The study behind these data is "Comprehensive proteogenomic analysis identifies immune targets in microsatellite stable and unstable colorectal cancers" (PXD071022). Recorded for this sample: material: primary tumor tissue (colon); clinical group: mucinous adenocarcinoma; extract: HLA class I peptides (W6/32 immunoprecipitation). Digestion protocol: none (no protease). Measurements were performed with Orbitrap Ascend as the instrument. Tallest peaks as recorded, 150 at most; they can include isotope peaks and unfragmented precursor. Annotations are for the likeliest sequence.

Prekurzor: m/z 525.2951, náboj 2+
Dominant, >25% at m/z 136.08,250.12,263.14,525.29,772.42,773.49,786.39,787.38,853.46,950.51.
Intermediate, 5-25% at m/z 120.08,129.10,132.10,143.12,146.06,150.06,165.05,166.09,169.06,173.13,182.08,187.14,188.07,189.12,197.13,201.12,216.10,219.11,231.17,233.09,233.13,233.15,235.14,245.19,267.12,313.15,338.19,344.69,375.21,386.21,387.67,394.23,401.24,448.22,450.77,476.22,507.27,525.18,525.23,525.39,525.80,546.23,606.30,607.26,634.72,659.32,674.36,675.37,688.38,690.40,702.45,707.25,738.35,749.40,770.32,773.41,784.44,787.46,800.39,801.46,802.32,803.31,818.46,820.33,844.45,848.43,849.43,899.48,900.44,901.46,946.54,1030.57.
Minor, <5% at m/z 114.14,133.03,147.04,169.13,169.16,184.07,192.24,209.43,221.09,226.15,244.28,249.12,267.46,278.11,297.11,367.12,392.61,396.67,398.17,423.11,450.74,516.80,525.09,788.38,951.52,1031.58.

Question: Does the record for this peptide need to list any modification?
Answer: No modifications to list.

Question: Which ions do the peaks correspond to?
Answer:
| m/z | ion |
|---|---|
| 150.06 | y1 +M |
| 263.14 | y2 +I |
| 690.40 | y6 |
| 853.46 | y7 +Y |
| 950.51 | y8 +P |
| 197.13 | b2 +VP |
| 674.36 | b6 |
| 787.46 | b7 +L |
| 394.23 | b7^2+ |
| 450.77 | b8^2+ +I |
| 169.13 | a2 |
| 688.38 | internal PYSRAL |
| 136.08 | imm Y |
| 951.52 | y8 M+1 |

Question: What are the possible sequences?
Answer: VPYSRALIM (confident, 99%)

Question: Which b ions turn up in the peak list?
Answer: b2, b6, b7 and b8.

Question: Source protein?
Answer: Lysoplasmalogenase TMEM86A (TMEM86A, Q8N2M4), residues 202 to 210.

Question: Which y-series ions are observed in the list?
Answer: y1, y2, y6, y7 and y8.